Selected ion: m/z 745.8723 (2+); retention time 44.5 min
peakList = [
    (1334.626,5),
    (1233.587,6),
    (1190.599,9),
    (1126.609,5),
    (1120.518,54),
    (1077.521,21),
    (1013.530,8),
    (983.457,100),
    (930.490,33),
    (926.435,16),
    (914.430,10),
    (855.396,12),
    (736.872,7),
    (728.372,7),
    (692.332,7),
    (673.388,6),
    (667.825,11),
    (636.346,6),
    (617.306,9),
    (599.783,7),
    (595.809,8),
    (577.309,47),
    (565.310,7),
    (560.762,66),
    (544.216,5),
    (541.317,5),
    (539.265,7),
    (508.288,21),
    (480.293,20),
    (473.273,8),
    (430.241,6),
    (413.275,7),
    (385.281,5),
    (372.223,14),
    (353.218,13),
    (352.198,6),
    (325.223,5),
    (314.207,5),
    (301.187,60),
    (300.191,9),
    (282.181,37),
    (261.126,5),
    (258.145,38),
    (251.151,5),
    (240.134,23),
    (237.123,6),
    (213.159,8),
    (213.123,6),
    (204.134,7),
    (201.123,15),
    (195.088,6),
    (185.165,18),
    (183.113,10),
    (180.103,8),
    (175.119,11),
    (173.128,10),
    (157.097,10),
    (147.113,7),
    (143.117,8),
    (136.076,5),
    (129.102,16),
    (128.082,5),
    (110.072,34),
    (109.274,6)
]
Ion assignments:
ion	m/z
y1 +R	175.12
y4 +GPT	430.24
y5 +F	577.31
y6 +D	692.33
y7 +Y	855.40
y8 +A	926.44
y9 +G	983.46
y10 +H	1120.52
y10 2+	560.76
y11 2+ +L	617.31
y12 2+ +T	667.83
b2 +GV	157.10
b3 +T	258.15
b5 +LH	508.29
b6 +G	565.31
b7 +A	636.35
b9 +YD	914.43
b3-H2O	240.13
b4-H2O	353.22
a2	129.10
a5	480.29
prec-H2O 2+	736.87
int. HG	195.09
int. LH	251.15
int. VTL	314.21
int. TLH	352.20
immonium H	110.07
immonium Y	136.08
What it could be:
- GVTLHGAYDFGPTR (very high, 99%)
Mods: none
Calculated mass: 1489.7314 Da
Error: -0.9 ppm
Bonds covered: 10 of 13
Source protein: TonB-dependent receptor (Pden_2610, A1B5A3)
Location: 515-528
Residues the ladder does not order: G1-V2, G11-T13
Probably co-isolated: VTVIM(ox)GEASLTAPGK (2+, m/z 745.40): y1 147.11, b2 201.12, y2 204.13, b3 300.19, y3 301.19, y4 372.22, b4 413.28, y5 473.27, y7 673.39, y10 930.49, y11 1077.52

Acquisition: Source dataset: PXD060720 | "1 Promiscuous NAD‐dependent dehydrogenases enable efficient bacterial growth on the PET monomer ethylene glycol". organism=Paracoccus denitrificans SD1. Experimental condition: material: cells. Proteins were subjected to digestion with trypsin. Note that the data were acquired on Orbitrap Exploris 480 with HCD fragmentation.